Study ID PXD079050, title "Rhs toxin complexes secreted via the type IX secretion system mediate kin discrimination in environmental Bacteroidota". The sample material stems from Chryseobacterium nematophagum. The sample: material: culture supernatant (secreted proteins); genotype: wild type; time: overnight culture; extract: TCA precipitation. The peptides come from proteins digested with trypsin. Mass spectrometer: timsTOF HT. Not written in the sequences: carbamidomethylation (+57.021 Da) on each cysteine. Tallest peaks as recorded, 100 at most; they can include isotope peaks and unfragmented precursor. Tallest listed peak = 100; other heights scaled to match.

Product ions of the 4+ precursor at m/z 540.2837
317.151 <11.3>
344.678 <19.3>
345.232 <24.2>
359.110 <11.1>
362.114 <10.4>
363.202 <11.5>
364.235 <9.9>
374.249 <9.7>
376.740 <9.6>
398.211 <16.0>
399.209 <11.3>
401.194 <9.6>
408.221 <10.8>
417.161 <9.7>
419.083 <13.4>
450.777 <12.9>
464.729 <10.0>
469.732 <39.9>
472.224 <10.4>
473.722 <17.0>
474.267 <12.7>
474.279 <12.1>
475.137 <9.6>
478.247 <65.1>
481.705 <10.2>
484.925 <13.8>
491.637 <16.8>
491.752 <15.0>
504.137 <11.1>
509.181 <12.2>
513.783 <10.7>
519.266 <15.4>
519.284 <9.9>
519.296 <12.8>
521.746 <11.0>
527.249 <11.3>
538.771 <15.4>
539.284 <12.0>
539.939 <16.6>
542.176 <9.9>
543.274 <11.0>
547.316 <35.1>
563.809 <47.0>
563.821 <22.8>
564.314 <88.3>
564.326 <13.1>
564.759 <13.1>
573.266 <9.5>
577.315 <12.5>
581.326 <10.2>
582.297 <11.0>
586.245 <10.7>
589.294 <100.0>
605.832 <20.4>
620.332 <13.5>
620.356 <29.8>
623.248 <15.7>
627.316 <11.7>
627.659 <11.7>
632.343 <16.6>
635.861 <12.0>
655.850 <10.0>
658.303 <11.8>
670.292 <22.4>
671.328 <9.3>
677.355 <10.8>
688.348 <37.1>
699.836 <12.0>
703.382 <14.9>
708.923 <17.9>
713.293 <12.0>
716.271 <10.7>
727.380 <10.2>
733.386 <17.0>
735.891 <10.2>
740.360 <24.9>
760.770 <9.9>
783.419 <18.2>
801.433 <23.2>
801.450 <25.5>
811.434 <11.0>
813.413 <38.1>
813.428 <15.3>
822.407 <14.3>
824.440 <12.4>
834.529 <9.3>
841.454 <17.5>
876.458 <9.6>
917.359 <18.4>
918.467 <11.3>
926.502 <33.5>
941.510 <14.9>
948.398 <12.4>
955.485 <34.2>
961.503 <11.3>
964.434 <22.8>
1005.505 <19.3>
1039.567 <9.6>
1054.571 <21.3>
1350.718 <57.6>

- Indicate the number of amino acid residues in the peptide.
  Peptide length = 20 residues.

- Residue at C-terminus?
  R (arginine).

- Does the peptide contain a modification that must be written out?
  Yes. To report: oxidation on M13.

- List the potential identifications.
  SKPKDDAVNVVGM(+15.99)LVDEAVR (0.99)

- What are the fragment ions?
  b(9)-17^2+ (469.732), y(4) (474.267), b(9)^2+ (478.247), b(10)-17^2+ (519.266), int PKDDA (527.249), b(11)^2+ (577.315), y(5) (589.294), b(12)^2+ (605.832), b(6) (671.328), b(14)-17^2+ (727.380), b(14)^2+ (735.891), y(7) (801.450), b(8) (841.454), y(9)-64 (941.510), b(9) (955.485), y(9) (1005.505), b(10) (1054.571)

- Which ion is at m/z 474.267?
  m/z 474.267: y(4), the last 4 residues (EAVR), charge 1+.

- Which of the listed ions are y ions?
  y4, y5, y7 and y9.

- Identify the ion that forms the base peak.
  m/z 589.294 is identified as y(5), representing the last 5 residues (DEAVR), charge 1+.